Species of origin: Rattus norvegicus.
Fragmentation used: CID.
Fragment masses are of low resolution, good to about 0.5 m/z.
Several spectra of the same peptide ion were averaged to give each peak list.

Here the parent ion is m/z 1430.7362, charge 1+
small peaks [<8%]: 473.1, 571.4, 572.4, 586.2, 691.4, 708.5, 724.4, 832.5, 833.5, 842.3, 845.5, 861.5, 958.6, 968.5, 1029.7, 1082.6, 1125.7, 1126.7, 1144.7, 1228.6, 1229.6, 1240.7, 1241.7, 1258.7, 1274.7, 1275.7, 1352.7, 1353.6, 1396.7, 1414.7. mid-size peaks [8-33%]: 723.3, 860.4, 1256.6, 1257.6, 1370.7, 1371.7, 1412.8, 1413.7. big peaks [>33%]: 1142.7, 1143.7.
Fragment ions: 708.5 [y5] | 845.5 [y6 +H] | 1029.7 [y8 +AI] | 1142.7 [y9 +I] | 723.3 [b6] | 860.4 [b7 +H] | 1256.6 [b10 +PWI] | 1412.8 [precursor-H2O] | 1413.7 [precursor-NH3] | 724.4 [b6 M+1] | 861.5 [b7 M+1] | 1143.7 [y9 M+1] | 1257.6 [b10 M+1]
Best candidate: [+42.0106]-MDIAIHHPWIR (99%)
Theoretical neutral mass: 1429.7289 Da | Share of listed intensity explained: 72% | Protein match: Alpha-crystallin B chain (Cryab, P23928) | Order not shown by the fragments: M1-D2, A4-I5, P8-I10